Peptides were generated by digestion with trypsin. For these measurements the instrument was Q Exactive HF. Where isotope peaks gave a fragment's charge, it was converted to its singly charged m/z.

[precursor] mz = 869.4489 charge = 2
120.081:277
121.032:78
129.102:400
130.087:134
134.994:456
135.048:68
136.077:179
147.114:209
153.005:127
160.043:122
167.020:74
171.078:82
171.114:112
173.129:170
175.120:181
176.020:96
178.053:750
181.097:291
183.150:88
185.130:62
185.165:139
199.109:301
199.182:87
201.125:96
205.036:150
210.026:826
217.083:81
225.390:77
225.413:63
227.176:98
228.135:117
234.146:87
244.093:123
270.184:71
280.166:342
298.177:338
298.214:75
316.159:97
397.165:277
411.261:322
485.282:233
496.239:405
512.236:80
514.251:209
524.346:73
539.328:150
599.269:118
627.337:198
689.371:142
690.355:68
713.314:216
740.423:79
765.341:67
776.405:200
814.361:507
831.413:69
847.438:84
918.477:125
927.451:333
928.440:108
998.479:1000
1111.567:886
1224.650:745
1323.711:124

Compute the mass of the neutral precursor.
Multiplying (m/z − 1.00728) by 2 gives a neutral mass of 1736.883 Da.

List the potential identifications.
1) TDPTVIIALTNSDYSK: 0.99

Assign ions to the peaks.
y9 at 998.479; y10 at 1111.567; y11 at 1224.650; y7 at 814.361; b5-H2O at 496.239; y1-H2O at 129.102; internal-PTV-H2O at 280.166; internal-PTV at 298.177; y8 at 927.451; internal-PTVI at 411.261; internal-PT at 199.109; internal-PT-H2O at 181.097; y6 at 713.314; y1 at 147.114; b5 at 514.251; b6 at 627.337; immonium Y at 136.077; internal-TV-CO at 173.129; y1-NH3 at 130.087; y12 at 1323.711; y5 at 599.269; internal-PT-CO at 171.114; internal-II at 227.176; internal-TV at 201.125; internal-II-CO at 199.182; y2 at 234.146; b2 at 217.083; y4 at 512.236; b7 at 740.423; internal-IIA at 298.214; internal-PTVII at 524.346; internal-IA at 185.130